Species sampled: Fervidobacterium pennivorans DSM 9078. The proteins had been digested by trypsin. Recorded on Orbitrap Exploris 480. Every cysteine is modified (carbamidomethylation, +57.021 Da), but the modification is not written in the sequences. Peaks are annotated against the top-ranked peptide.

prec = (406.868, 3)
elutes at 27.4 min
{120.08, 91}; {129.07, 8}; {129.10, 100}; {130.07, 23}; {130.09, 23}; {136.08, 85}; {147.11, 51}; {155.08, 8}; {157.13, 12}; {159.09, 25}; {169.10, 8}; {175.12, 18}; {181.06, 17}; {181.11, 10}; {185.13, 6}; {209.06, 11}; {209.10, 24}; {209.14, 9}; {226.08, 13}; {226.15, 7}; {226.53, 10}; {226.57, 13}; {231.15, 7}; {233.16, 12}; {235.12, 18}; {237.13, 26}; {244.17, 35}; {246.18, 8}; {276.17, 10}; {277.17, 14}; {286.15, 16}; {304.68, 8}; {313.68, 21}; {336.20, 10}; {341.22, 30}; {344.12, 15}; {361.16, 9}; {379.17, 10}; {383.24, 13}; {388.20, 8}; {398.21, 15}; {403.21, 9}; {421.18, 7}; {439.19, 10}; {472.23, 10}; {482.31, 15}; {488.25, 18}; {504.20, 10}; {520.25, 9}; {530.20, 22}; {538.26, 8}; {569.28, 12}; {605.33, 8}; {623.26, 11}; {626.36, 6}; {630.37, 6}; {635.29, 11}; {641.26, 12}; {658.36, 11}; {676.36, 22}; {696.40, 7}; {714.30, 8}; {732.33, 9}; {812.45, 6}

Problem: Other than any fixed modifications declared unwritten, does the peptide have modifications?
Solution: No.

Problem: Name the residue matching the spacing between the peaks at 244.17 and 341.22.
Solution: The gap equals 97.05 and corresponds to proline (P), which has a residue mass of 97.05.

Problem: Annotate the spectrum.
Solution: y1 (147.11) | y2 (244.17) | y3 (341.22) | y5 (626.36) | y5++ (313.68) | y6 (812.45) | y7++ (488.25) | y1-H2O (129.10) | y1-NH3 (130.09) | y2-H2O (226.15) | y5-H2O++ (304.68) | y6-NH3++ (398.21) | b2-H2O (226.08) | internal WREP (569.28) | internal YWRE (635.29) | imm. Y (136.08) | imm. W (159.09)

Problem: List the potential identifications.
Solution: ENYWREPPK 99%

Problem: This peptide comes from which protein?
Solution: ABC-type dipeptide transport system, periplasmic component (Ferpe_0761, H9UBI5), residues 275 to 283.

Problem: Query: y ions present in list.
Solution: y1, y2, y3, y5, y6 and y7.